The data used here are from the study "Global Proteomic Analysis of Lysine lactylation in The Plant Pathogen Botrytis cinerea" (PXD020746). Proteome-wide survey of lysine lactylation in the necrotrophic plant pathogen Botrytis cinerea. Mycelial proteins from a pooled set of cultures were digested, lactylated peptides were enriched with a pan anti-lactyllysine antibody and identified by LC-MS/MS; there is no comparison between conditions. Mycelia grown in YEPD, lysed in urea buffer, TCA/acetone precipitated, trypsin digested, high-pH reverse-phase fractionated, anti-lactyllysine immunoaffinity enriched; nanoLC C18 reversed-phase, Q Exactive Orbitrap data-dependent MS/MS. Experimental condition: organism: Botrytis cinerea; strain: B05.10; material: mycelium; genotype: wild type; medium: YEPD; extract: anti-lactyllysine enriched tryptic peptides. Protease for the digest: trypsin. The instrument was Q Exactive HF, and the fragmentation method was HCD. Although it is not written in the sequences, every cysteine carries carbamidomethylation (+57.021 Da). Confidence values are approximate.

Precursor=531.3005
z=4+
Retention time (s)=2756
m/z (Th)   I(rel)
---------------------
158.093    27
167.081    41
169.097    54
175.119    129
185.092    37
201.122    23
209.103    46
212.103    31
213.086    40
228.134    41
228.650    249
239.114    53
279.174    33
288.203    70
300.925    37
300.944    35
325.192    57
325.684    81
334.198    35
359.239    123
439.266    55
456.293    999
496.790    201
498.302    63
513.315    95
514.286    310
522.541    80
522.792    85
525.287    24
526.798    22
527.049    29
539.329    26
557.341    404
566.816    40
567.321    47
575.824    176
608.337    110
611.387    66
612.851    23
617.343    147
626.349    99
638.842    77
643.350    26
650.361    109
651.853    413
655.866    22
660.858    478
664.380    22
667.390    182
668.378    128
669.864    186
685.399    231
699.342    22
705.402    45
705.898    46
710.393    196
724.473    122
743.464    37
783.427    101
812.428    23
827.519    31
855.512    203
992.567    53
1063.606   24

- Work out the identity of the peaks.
  y(4)	456.293
b(12)-H2O++	660.858
y(5)	557.341
y(4)++	228.650
y(6)	685.399
b(7)	855.512
b(8)++	496.790
b(13)-H2O++	710.393
b(12)++	669.864
y(6)-H2O	667.390
b(10)++	575.824
b(11)-H2O++	617.343
y(1)	175.119
y(6)-NH3	668.378
y(3)	359.239
b(6)	724.473
b(14)++	783.427
b(11)++	626.349
y(2)	288.203
b(5)	611.387
b(4)	498.302
y(4)-NH3	439.266
int(PA)	169.097
b(8)	992.567
b(10)-H2O++ M+1	567.321
int(HA)	209.103
int(VQ)	228.134
b(10)-H2O++	566.816
y(6)-H2O++	334.198
y(5)++	279.174
a(7)	827.519
prec-NH3++++	527.049
y(1)-NH3	158.093
y(5)-H2O	539.329
b(9)	1063.606
prec-H2O++++	526.798

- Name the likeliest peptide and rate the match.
  RLVELLMHASTSVQTPALR [99%]

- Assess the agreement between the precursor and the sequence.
  Error in ppm: 0.0 (calculated m/z 531.3005).